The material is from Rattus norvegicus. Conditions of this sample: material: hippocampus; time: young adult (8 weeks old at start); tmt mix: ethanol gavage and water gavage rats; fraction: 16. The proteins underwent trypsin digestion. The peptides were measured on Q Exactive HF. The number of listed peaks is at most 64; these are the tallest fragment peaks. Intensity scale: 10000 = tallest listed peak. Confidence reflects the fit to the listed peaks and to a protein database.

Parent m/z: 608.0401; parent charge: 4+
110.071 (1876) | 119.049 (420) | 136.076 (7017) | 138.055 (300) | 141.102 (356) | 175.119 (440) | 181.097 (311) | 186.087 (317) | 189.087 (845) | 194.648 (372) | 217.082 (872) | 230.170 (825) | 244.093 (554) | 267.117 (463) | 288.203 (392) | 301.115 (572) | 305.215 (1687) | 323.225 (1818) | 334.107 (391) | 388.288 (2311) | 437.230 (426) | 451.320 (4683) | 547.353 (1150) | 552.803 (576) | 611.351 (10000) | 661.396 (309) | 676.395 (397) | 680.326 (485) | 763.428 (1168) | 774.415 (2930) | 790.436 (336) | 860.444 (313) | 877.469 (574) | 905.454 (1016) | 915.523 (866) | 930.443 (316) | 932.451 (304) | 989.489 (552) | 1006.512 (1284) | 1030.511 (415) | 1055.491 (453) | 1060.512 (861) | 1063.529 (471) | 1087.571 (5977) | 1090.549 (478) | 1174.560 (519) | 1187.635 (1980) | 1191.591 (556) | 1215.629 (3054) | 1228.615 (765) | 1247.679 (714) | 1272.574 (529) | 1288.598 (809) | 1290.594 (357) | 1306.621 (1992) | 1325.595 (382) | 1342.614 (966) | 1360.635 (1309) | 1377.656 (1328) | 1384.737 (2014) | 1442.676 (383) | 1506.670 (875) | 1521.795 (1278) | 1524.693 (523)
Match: SENK[TMTpro]NEGQDAM[Oxidation]MYC[Carbamidomethyl]K[TMTpro]
Assignment confidence: 95%
PTMs: a TMTpro tag on K4, oxidation on M11, carbamidomethylation on C14 and a TMTpro tag on K15
Chemical formula: C87[13C]14H163N23[15N]4O35S3
Theoretical neutral mass: 2428.1318 Da
Error: -0.2 ppm
Share of listed intensity explained: 58%
Bond coverage: 12 of 14
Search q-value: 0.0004
Protein: Neuroplastin (Nptn, P97546)
Location: 245-259
Neutral mass: 2428.131 Da
Stretches of unproven order: S1-E2, N3-K4
Peak identities:
  451.320 y1 +K[TMTpro]
  611.351 y2 +C[Carbamidomethyl]
  774.415 y3 +Y
  905.454 y4 +M
  217.082 b2 +SE
  763.428 b4 +NK[TMTpro]
  877.469 b5 +N
  1006.512 b6 +E
  1063.529 b7 +G
  1191.591 b8 +Q
  1306.621 b9 +D
  1377.656 b10 +A
  1524.693 b11 +M[Oxidation]
  860.444 b5-NH3
  989.489 b6-NH3
  1174.560 b8-NH3
  1288.598 b9-H2O
  1360.635 b10-NH3
  680.326 b10-H2O²⁺
  1506.670 b11-H2O
  189.087 a2
  186.087 int GQ
  244.093 int EN
  301.115 int NEG
  334.107 int DAM[Oxidation]
  547.353 int NK[TMTpro]
  661.396 int NK[TMTpro]N
  676.395 int ENK[TMTpro]
  790.436 int ENK[TMTpro]N
  136.076 immonium Y
  305.215 tag ion